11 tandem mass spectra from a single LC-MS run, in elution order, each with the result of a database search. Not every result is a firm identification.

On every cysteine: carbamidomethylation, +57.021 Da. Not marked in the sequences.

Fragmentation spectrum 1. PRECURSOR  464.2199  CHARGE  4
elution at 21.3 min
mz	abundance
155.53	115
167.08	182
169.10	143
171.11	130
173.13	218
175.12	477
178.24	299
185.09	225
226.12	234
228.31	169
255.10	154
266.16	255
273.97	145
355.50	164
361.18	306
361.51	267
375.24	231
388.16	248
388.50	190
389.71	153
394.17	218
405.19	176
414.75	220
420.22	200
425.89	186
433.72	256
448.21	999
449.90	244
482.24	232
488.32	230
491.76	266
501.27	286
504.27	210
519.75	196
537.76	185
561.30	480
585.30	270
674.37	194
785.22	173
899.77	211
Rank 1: HKPPS[Phospho]AEHESLLSGER
Match probability: 0.50
Next best: HKPPSAEHES[Phospho]LLSGER (0.40)
Localization is not certain.
Protein's organism: Mus musculus
Peak identities, assuming the first: 175.12 y1 +R; 361.18 y3 +GE; 448.21 y4 +S; 561.30 y5 +L; 674.37 y6 +L; 266.16 b2 +HK; 394.17 b10(3+); 433.72 b8-H3PO4(2+)

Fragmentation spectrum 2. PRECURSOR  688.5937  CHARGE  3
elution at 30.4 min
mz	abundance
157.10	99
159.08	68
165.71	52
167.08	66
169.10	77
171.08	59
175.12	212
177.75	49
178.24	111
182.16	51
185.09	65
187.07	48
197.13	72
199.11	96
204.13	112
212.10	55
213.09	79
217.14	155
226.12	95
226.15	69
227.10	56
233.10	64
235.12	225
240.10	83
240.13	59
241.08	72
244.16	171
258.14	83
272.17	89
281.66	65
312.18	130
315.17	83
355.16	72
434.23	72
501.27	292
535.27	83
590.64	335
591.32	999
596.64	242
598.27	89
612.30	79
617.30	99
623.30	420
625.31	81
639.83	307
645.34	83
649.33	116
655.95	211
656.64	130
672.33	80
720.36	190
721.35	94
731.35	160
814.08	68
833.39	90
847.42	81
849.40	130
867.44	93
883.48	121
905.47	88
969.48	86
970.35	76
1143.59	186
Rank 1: MLGEDS[Phospho]DEEEEANTTEGK
Match probability: 0.90
Error: +1.5 ppm | Protein's organism: Mus musculus | Order not fixed by the main ion series: M1-E10, T15-E16, G17-K18
Peak identities: 204.13 y2 +GK; 434.23 y4 +TE; 535.27 y5 +T; 649.33 y6 +N; 720.36 y7 +A; 849.40 y8 +E; 315.17 y3-H2O; 217.14 a2

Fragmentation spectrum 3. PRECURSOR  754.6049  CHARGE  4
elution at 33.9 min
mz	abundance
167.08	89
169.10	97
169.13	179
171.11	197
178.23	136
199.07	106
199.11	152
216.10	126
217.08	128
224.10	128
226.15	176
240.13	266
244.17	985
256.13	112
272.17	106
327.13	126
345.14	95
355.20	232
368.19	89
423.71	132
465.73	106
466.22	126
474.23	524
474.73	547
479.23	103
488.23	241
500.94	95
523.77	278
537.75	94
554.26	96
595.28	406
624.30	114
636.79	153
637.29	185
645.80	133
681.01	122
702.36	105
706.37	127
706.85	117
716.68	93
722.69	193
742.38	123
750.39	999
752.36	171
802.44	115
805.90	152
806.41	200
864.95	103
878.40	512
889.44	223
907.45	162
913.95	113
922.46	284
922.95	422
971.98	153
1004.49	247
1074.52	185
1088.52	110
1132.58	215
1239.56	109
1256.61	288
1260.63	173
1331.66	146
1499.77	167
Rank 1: TPGPPSSQGS[Phospho]PVDTQPAAQKDSSQTLEPK
Match probability: 0.95
Error: +1.2 ppm | Protein's organism: Mus musculus | Order not fixed by the main ion series: T1-P2, P4-S7, G9-P11, T14-Q15, P16-A17, D21-S22, S23-E27, P28-K29
Peak identities: 244.17 y2 +PK; 802.44 y7; 1004.49 y9 +DS; 1132.58 y10 +K; 1260.63 y11 +Q; 1331.66 y12 +A; 1499.77 y14 +PA; 750.39 y14(2+); 864.95 y16(2+) +TQ; 922.46 y17(2+) +D; 971.98 y18(2+) +V; 199.11 b2 +TP; 256.13 b3 +G; 624.30 b7; 752.36 b8 +Q; 226.15 y2-H2O; 355.20 y3-H2O; 805.90 y15-NH3(2+); 913.95 y17-NH3(2+); 878.40 b10-H3PO4; 1074.52 b12-H3PO4; 171.11 a2; 169.10 int. PA; 199.07 int. DT-H2O; 216.10 int. SQ; 217.08 int. DT; 240.13 int. PAA; 327.13 int. DTQ-H2O; 345.14 int. DTQ; 368.19 int. QPAA; 554.26 int. PPSSQG; 806.41 y15-NH3(2+) isotope; 922.95 y17(2+) isotope

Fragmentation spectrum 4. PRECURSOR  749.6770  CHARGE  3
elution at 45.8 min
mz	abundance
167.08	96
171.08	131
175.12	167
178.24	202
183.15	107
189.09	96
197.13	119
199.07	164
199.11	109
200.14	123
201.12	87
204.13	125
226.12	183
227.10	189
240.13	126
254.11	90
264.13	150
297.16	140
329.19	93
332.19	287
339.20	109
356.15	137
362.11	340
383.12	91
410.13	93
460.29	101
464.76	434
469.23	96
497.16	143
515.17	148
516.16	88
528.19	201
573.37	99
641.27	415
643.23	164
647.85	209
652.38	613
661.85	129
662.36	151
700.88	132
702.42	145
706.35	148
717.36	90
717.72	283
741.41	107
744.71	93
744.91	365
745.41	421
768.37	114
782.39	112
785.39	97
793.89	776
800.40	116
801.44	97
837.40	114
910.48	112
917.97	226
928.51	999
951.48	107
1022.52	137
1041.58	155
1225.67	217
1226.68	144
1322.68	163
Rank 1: ESSDNQPPS[Phospho]PSLPEELKGQK
Match probability: 0.90
Error: -0.5 ppm | Protein's organism: Mus musculus | Order not fixed by the main ion series: E1-Q6, P7-S9, P10-S11, P13-E14, G18-K20
Peak identities: 332.19 y3 +GQK; 460.29 y4 +K; 573.37 y5 +L; 702.42 y6 +E; 928.51 y8 +PE; 464.76 y8(2+); 1041.58 y9 +L; 1225.67 y11 +PS; 793.89 y14(2+) +PPS[Phospho]; 647.85 y12-H3PO4(2+); 744.91 y14-H3PO4(2+); 785.39 y14-NH3(2+); 199.07 b2-H2O; 515.17 b5-H2O; 516.16 b5-NH3; 643.23 b6-H2O; 189.09 a2; 356.15 int. PEE; 362.11 int. PPS[Phospho]; 469.23 int. LPEE; 745.41 y14-H3PO4(2+) isotope

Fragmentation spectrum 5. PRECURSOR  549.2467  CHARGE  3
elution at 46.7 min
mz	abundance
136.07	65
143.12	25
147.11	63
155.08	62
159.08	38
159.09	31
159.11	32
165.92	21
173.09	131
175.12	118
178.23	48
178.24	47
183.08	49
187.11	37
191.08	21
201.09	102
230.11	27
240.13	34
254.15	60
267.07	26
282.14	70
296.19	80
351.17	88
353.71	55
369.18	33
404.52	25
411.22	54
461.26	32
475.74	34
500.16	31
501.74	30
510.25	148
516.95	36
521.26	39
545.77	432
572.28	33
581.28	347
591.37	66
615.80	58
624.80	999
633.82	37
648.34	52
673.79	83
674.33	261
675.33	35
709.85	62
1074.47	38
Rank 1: EAVSAAS[Phospho]EDDIFRR
Match probability: 0.99
Error: +2.3 ppm | Protein's organism: Mus musculus | Order not fixed by the main ion series: E1-A2, S4-S7, I11-R13
Peak identities: 175.12 y1 +R; 591.37 y4 +IFR; 296.19 y4(2+); 353.71 y5(2+) +D; 411.22 y6(2+) +D; 475.74 y7(2+) +E; 673.79 y11(2+); 201.09 b2 +EA; 461.26 y3-NH3; 510.25 y8-H3PO4(2+); 545.77 y9-H3PO4(2+); 581.28 y10-H3PO4(2+); 624.80 y11-H3PO4(2+); 674.33 y12-H3PO4(2+); 709.85 y13-H3PO4(2+); 183.08 b2-H2O; 282.14 b3-H2O; 369.18 b4-H2O; 173.09 a2; 159.08 int. SA; 159.11 int. VS-CO; 187.11 int. VS; 230.11 int. SAA

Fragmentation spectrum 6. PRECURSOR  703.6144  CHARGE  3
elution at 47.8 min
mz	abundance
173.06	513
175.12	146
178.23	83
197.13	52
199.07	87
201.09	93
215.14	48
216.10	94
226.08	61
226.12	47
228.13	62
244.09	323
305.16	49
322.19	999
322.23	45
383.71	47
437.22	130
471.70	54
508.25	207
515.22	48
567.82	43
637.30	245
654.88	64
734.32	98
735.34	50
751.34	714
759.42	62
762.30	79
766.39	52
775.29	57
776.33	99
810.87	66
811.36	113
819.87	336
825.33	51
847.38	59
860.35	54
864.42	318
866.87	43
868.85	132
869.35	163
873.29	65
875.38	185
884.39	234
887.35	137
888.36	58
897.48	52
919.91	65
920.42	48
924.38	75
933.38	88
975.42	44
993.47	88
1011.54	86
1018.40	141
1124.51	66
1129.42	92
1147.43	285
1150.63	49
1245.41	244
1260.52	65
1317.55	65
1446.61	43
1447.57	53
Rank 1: DGAESSRDS[Phospho]MEINEADFR
Match probability: 0.55
Next best: DGAESS[Phospho]RDSMEINEADFR (0.40); DGAES[Phospho]SRDSMEINEADFR (0.05)
Localization is not certain.
Protein's organism: Mus musculus
Peak identities, assuming the first: 175.12 y1 +R; 322.19 y2 +F; 437.22 y3 +D; 508.25 y4 +A; 637.30 y5 +E; 751.34 y6 +N; 864.42 y7 +I; 993.47 y8 +E; 1124.51 y9 +M; 868.85 y14(2+); 933.38 y15(2+) +E; 173.06 b2 +DG; 244.09 b3 +A; 1245.41 b11; 305.16 y2-NH3; 734.32 y6-NH3; 819.87 y14-H3PO4(2+); 884.39 y15-H3PO4(2+); 924.38 y15-H2O(2+); 919.91 y16-H3PO4(2+); 226.08 b3-H2O; 887.35 b9-H3PO4; 1018.40 b10-H3PO4; 1147.43 b11-H3PO4; 1260.52 b12-H3PO4; 216.10 a3; 201.09 int. AE; 228.13 int. IN; 869.35 y14(2+) isotope

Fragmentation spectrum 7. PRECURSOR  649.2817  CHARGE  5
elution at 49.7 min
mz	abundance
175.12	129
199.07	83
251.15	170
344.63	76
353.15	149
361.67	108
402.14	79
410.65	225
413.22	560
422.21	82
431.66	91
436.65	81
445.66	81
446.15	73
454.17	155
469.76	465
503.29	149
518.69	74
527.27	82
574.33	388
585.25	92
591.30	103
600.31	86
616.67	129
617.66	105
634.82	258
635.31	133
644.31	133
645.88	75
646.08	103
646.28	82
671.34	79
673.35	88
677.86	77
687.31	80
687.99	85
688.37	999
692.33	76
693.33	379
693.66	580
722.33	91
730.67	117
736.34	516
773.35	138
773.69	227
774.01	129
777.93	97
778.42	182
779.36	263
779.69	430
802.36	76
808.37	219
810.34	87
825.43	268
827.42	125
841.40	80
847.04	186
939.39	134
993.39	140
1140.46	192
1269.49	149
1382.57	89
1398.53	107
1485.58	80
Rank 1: KS[Phospho]HSANDSEEFFREDDSGADLHNATNLR
Match probability: 0.50
Next best: KSHS[Phospho]ANDSEEFFREDDSGADLHNATNLR (0.45)
Localization is not certain.
Peak identities, assuming the first: 175.12 y1 +R; 503.29 y4 +TNL; 574.33 y5 +A; 688.37 y6 +N; 825.43 y7 +H; 413.22 y7(2+); 469.76 y8(2+) +L; 527.27 y9(2+) +D; 591.30 y11(2+) +GA; 634.82 y12(2+) +S; 692.33 y13(2+) +D; 644.31 y17(3+); 693.33 y18(3+) +F; 736.34 y19(3+) +E; 779.36 y20(3+) +E; 808.37 y21(3+) +S; 410.65 b7(2+); 454.17 b8(2+) +S; 518.69 b9(2+) +E; 671.34 y6-NH3; 422.21 b4-H3PO4; 344.63 b6-NH3(2+); 722.33 b7-H3PO4; 361.67 b7-H3PO4(2+); 402.14 b7-NH3(2+); 445.66 b8-NH3(2+); 1269.49 b22-NH3(2+); 645.88 precursor-NH3(5+); 251.15 int. LH; 446.15 int. NDSE; 646.08 precursor-NH3(5+) isotope; 646.28 precursor-NH3(5+) 2nd isotope; 693.66 y18(3+) isotope; 779.69 y20(3+) isotope

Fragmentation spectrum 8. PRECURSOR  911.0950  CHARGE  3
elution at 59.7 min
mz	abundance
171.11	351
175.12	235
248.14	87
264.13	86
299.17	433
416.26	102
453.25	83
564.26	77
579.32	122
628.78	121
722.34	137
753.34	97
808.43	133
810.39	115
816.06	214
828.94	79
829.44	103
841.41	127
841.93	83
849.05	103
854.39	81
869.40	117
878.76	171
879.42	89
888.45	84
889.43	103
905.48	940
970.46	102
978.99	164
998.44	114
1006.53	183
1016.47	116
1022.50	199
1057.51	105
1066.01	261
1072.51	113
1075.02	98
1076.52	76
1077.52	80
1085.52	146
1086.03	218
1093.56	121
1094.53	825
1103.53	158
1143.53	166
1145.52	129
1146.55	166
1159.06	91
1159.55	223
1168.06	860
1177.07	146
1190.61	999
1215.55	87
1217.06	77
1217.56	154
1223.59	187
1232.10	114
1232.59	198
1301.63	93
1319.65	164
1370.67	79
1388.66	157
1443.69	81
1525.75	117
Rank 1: GLQFGSSFQRHS[Phospho]EPSTPTQYGALR
Match probability: 0.98
Error: +2.9 ppm | Protein's organism: Mus musculus | Order not fixed by the main ion series: G1-L2, G5-S12, T18-Q19, G21-L23
Peak identities: 175.12 y1 +R; 416.26 y4 +GAL; 579.32 y5 +Y; 808.43 y7 +TQ; 905.48 y8 +P; 453.25 y8(2+); 1006.53 y9 +T; 1093.56 y10 +S; 1190.61 y11 +P; 1319.65 y12 +E; 1143.53 y20(2+); 1217.06 y21(2+) +F; 854.39 y22(3+) +Q; 171.11 b2 +GL; 299.17 b3 +Q; 888.45 y8-NH3; 1076.52 y10-NH3; 1301.63 y12-H2O; 1388.66 y13-H3PO4; 1525.75 y14-H3PO4; 841.41 y15-H3PO4(2+); 978.99 y17-H3PO4(2+); 1022.50 y18-H3PO4(2+); 1066.01 y19-H3PO4(2+); 1094.53 y20-H3PO4(2+); 1168.06 y21-H3PO4(2+); 1232.10 y22-H3PO4(2+); 1443.69 b13-H3PO4; 722.34 b13-H3PO4(2+); 1077.52 y10-NH3 isotope; 1217.56 y21(2+) isotope; 1232.59 y22-H3PO4(2+) isotope

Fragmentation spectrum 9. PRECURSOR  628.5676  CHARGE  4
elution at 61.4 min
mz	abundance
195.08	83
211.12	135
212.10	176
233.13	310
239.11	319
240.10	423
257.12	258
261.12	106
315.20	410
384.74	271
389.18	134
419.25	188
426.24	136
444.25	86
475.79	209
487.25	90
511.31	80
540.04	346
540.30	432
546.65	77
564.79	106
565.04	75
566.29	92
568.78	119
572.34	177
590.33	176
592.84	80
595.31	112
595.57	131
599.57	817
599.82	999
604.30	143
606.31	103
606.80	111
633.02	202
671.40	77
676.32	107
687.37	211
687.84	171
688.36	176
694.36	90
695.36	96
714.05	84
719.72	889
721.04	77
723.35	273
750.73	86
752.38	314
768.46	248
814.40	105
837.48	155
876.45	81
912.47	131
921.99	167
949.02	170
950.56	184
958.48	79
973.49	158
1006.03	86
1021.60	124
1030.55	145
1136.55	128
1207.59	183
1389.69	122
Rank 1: QQPYQMRPSLYALS[Phospho]PVKEPAK
Match probability: 0.99
Error: +0.8 ppm | Protein's organism: Mus musculus | Order not fixed by the main ion series: P3-S14, P19-K21
Peak identities: 315.20 y3 +PAK; 444.25 y4 +E; 572.34 y5 +K; 671.40 y6 +V; 768.46 y7 +P; 384.74 y7(2+); 752.38 y19(3+); 257.12 b2 +QQ; 426.24 y4-H2O; 837.48 y8-H3PO4; 419.25 y8-H3PO4(2+); 950.56 y9-H3PO4; 475.79 y9-H3PO4(2+); 1021.60 y10-H3PO4; 511.31 y10-H3PO4(2+); 592.84 y11-H3PO4(2+); 949.02 y17-H3PO4(2+); 239.11 b2-H2O; 240.10 b2-NH3; 606.31 b10-H2O(2+); 687.84 b11-H2O(2+); 723.35 b12-H2O(2+); 389.18 int. QPY; 676.32 int. PYQMR; 606.80 b10-H2O(2+) isotope

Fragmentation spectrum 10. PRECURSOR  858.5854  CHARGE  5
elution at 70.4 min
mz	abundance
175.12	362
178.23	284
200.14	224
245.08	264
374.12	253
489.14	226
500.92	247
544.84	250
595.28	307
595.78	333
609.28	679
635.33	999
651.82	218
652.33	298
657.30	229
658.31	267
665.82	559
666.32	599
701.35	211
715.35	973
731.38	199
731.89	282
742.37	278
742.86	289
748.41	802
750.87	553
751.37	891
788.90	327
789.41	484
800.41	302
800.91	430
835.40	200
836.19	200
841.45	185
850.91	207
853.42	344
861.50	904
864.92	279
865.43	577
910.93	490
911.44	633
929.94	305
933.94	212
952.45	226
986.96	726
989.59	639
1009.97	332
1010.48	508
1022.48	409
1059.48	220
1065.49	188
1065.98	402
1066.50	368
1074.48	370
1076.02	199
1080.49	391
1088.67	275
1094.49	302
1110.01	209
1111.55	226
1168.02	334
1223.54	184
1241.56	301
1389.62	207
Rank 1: CGSGPVHISGQHLVAVEEDAES[Phospho]EDEDEEDVKLLGMSGKR
Match probability: 0.99
Error: -0.7 ppm | Protein's organism: Mus musculus | Order not fixed by the main ion series: C1-Q11, E18-D19, E21-E23, E27-D29, G34-K38
Peak identities: 175.12 y1 +R; 635.33 y6; 748.41 y7 +L; 861.50 y8 +L; 989.59 y9 +K; 1088.67 y10 +V; 544.84 y10(2+); 731.38 y13(2+) +EED; 788.90 y14(2+) +D; 853.42 y15(2+) +E; 910.93 y16(2+) +D; 1080.49 b11; 609.28 b12(2+) +H; 665.82 b13(2+) +L; 715.35 b14(2+) +V; 750.87 b15(2+) +A; 500.92 b15(3+); 800.41 b16(2+) +V; 864.92 b17(2+) +E; 986.96 b19(2+) +ED; 658.31 b19(3+); 1022.48 b20(2+) +A; 1009.97 y18-H3PO4(2+); 1074.48 y19-H3PO4(2+); 1110.01 y20-H3PO4(2+); 657.30 b13-NH3(2+); 742.37 b15-NH3(2+); 245.08 int. ED; 374.12 int. EED; 489.14 int. EDED; 666.32 b13(2+) isotope; 731.89 y13(2+) isotope; 751.37 b15(2+) isotope; 800.91 b16(2+) isotope; 865.43 b17(2+) isotope; 911.44 y16(2+) isotope; 1010.48 y18-H3PO4(2+) isotope

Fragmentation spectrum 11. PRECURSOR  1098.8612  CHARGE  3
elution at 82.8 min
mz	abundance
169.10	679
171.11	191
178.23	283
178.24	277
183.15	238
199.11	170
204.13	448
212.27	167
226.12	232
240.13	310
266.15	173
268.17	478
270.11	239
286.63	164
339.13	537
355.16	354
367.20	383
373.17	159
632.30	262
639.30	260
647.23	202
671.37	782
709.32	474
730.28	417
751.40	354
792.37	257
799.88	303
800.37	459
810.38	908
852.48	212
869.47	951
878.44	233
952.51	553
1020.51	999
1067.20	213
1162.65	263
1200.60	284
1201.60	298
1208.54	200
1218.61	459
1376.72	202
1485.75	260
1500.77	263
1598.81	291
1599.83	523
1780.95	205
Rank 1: GDLSQHATPLPTPAVLPGDS[Phospho]PIT[Phospho]PTPEQIGK
Match probability: 0.90
Error: -0.1 ppm | Protein's organism: Mus musculus | Order not fixed by the main ion series: G1-S4, Q5-A7, P9-L10, P11-T12, P13-V15, L16-T23, P24-T25, P26-I29, G30-K31
Peak identities: 204.13 y2 +GK; 671.37 y6; 869.47 y8 +PT; 373.17 b4; 709.32 b7 +QHA; 355.16 b7(2+); 810.38 b8 +T; 1020.51 b10 +PL; 1218.61 b12 +PT; 1485.75 b15 +PAV; 952.51 y9-H3PO4; 1162.65 y11-H3PO4; 799.88 y15-H3PO4(2+); 792.37 b8-H2O; 1200.60 b12-H2O; 1201.60 b12-NH3; 169.10 int. PA; 171.11 int. AV; 199.11 int. TP; 268.17 int. PAV; 270.11 int. PGD; 367.20 int. PTPA; 800.37 y15-H3PO4(2+) isotope

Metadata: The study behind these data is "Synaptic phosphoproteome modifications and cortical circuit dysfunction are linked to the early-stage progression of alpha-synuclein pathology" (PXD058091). Sample organism: Mus musculus. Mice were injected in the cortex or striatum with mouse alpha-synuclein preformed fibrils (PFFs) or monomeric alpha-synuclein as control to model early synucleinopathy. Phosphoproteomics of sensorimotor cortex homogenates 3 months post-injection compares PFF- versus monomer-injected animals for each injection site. The sample: strain: C57; material: sensorimotor cortex homogenate; treatment: alpha-synuclein preformed fibrils; time: 3 months post-injection; extract: phosphopeptide enrichment (PolyMAC). Proteins were proteolysed with trypsin. Fragment spectra were generated by HCD and measured on Orbitrap Fusion Lumos.